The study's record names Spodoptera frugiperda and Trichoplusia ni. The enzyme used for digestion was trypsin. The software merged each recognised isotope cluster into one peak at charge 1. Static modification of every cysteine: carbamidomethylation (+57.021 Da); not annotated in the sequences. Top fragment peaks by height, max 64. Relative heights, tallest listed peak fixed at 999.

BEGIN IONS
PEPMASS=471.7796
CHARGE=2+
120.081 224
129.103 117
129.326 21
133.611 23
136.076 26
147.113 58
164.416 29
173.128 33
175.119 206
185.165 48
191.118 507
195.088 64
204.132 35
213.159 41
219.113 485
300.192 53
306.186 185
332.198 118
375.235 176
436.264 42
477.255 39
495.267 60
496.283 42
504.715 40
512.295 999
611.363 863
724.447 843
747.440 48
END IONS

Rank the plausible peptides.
{"AFIVHTVR": "very strong"}

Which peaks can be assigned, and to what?
- 175.119: y1
- 375.235: y3
- 512.295: y4
- 611.363: y5
- 306.186: y5²⁺
- 724.447: y6
- 436.264: y7²⁺
- 219.113: b2
- 332.198: b3
- 495.267: y4-NH3
- 191.118: a2
- 185.165: int IV-CO
- 213.159: int IV
- 120.081: imm F

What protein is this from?
SFRICE_002386 (SFRICE_002386, A0A2H1WJ71, Spodoptera frugiperda), residues 437 to 444 (other genes whose proteins hold it: 2).

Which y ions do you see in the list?
y1, y3, y4, y5, y6 and y7.

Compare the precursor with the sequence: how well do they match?
Compared with the calculated m/z (471.7796), the error amounts to 0.0 ppm.